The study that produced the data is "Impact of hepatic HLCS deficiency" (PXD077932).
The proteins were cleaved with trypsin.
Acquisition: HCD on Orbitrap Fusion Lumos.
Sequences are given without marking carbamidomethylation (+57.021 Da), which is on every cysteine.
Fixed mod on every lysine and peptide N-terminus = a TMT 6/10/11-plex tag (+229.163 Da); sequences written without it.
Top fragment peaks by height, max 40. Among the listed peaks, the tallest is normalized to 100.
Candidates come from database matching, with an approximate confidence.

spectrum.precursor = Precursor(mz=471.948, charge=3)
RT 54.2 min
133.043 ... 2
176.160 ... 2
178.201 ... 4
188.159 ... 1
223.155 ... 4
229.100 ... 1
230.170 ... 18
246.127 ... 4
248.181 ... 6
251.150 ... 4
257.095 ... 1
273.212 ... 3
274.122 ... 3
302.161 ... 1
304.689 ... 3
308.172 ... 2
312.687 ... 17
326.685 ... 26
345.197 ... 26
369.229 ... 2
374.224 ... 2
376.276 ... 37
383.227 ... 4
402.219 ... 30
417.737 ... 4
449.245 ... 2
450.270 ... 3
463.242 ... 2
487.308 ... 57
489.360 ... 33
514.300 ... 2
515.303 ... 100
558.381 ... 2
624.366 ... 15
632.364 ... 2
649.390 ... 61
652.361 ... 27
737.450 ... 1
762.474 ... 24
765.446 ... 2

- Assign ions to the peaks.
  133.043 C(cam) immonium; 223.155 internal IH-CO; 230.170 tag ion; 246.127 internal LC-CO; 251.150 internal IH; 274.122 internal LC; 308.172 internal GIH; 326.685 b4++; 345.197 b1; 374.224 a2; 376.276 y1; 383.227 b5++; 402.219 b2; 450.270 y5++; 463.242 b6++; 487.308 a3; 489.360 y2; 515.303 b3; 624.366 a4; 632.364 y3-NH3; 649.390 y3; 652.361 b4; 737.450 a5; 762.474 y4; 765.446 b5

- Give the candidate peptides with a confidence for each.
  #1 N[Deamidated]GIHLCLK - 99%

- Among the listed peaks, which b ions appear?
  b1, b2, b3, b4, b5 and b6.

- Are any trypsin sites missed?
  No missed sites.